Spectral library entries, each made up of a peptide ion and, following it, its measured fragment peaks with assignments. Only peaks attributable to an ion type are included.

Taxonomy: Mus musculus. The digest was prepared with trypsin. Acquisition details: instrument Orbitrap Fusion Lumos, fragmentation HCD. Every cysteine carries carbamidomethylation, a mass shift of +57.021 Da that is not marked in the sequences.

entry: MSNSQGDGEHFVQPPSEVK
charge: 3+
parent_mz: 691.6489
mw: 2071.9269
peak_list:
  - [129.102, 21.78, "y1-H2O+"]
  - [130.086, 8.54, "y1-NH3+"]
  - [147.111, 17.48, "y1+"]
  - [191.085, 23.68, "a2+"]
  - [219.080, 11.85, "b2+"]
  - [246.181, 15.12, "y2+"]
  - [411.190, 14.72, "PPSE internal"]
  - [656.363, 100.00, "y6+"]
  - [763.358, 40.31, "y14++"]
  - [767.397, 14.95, "y7-NH3+"]
  - [818.878, 21.26, "y15-NH3++"]
  - [870.912, 33.53, "y16++"]
  - [883.485, 15.21, "y8+"]
  - [919.418, 11.95, "y17-NH3++"]
  - [927.938, 18.62, "y17++"]
  - [971.446, 32.92, "y18++"]
  - [1030.557, 18.63, "y9+"]
Estimated confidence: 0.99

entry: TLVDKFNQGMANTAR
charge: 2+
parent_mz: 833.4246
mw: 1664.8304
peak_list:
  - [175.118, 13.03, "y1+"]
  - [187.144, 42.23, "a2+"]
  - [215.139, 59.95, "b2+"]
  - [244.129, 18.94, "DK internal"]
  - [314.208, 11.48, "b3+"]
  - [429.233, 13.19, "b4+"]
  - [461.248, 7.13, "y4+"]
  - [532.285, 13.75, "y5+"]
  - [610.800, 8.19, "y11-NH3++"]
  - [619.309, 33.35, "y11++"]
  - [663.320, 7.40, "y6+"]
  - [676.823, 21.13, "y12++"]
  - [686.386, 12.65, "b6-H2O+"]
  - [704.401, 15.63, "b6+"]
  - [720.345, 36.88, "y7+"]
  - [726.357, 31.62, "y13++"]
  - [824.420, 11.05, "parent-H2O++"]
  - [824.912, 29.28, "parent-NH3++"]
  - [848.413, 25.63, "y8+"]
  - [946.499, 8.16, "b8+"]
  - [962.448, 69.03, "y9+"]
  - [1109.519, 100.00, "y10+"]
  - [1237.618, 19.99, "y11+"]
  - [1352.647, 44.01, "y12+"]
  - [1451.712, 15.05, "y13+"]
Estimated confidence: 0.99

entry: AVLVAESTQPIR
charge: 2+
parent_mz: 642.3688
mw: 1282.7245
peak_list:
  - [143.118, 19.20, "a2+"]
  - [171.113, 36.62, "b2+"]
  - [175.119, 13.77, "y1+"]
  - [284.196, 54.16, "b3+"]
  - [368.229, 4.90, "y3-NH3+"]
  - [383.266, 10.61, "b4+"]
  - [385.258, 17.63, "y3+"]
  - [614.363, 11.97, "y5+"]
  - [701.396, 26.21, "y6+"]
  - [830.438, 38.55, "y7+"]
  - [901.474, 100.00, "y8+"]
  - [1000.544, 39.29, "y9+"]
  - [1113.621, 15.64, "y10+"]
Estimated confidence: 0.99